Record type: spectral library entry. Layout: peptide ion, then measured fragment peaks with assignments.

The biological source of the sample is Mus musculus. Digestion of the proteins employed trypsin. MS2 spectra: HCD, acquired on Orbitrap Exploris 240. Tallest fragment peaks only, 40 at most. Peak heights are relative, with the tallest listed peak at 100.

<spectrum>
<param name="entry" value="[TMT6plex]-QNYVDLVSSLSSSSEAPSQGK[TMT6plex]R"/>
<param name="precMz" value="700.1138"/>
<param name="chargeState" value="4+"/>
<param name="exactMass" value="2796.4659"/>
<mz>110.070 120.079 136.074 173.126 175.069 175.116 201.120 215.099 230.167 248.177 304.170 318.166 367.700 376.269 425.213 451.268 472.265 481.754 486.786 551.306 587.308 594.821 607.332 635.325 638.336 679.046 681.851 716.359 725.366 734.390 781.906 825.422 849.416 868.938 884.500 901.526 962.498 972.564 1061.566 1217.613</mz>
<intensity>8 7 13 5 6 8 6 6 19 7 6 5 7 7 5 12 16 4 19 7 7 13 4 29 19 13 23 5 46 8 10 6 100 19 8 17 42 6 6 6</intensity>
<ion>"" "" "Imm-Y" "int. SL-CO" "int. SS" "y1" "int. SL" "int. VD" "intact tag" "" "" "" "" "" "" "y6++" "b2" "" "y7++" "y8++" "" "y9++" "a3" "b3" "y10++" "" "y11++" "y12-H2O++" "y12++" "b4" "y13++" "y14++" "b5" "y15++" "y6-NH3" "y6" "b6" "y7" "b7" "b9-H2O"</ion>
</spectrum>
Confidence: almost certain

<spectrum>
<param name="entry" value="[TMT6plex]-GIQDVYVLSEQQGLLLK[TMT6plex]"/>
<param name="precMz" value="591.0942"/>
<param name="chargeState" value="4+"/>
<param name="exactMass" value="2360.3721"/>
<mz>136.074 185.162 186.085 187.105 189.085 217.079 228.098 228.108 230.166 235.140 240.094 257.120 263.135 299.167 322.180 345.135 372.275 376.270 400.270 410.197 489.352 502.777 528.327 530.213 602.434 643.351 714.422 715.517 742.417 742.471 772.537 853.640 877.484 900.592 905.478 1004.544 1117.630 1118.629 1424.467 1825.217</mz>
<intensity>47 3 3 3 4 7 4 8 11 5 7 4 8 3 5 3 4 52 13 3 56 4 13 3 44 100 5 5 54 3 20 2 6 5 40 17 3 4 3 3</intensity>
<ion>"Imm-Y" "" "int. QG" "" "int. SE-CO" "int. SE" "" "" "intact tag" "int. VY-CO" "" "int. QQ" "int. VY" "int. QGL" "" "int. SEQ" "a2" "y1" "b2" "" "y2" "" "b3" "" "y3" "b4" "a5" "y4" "b5" "" "y5" "" "a6" "y6" "b6" "b7" "b8" "b8 isotope" "" ""</ion>
</spectrum>
Confidence: almost certain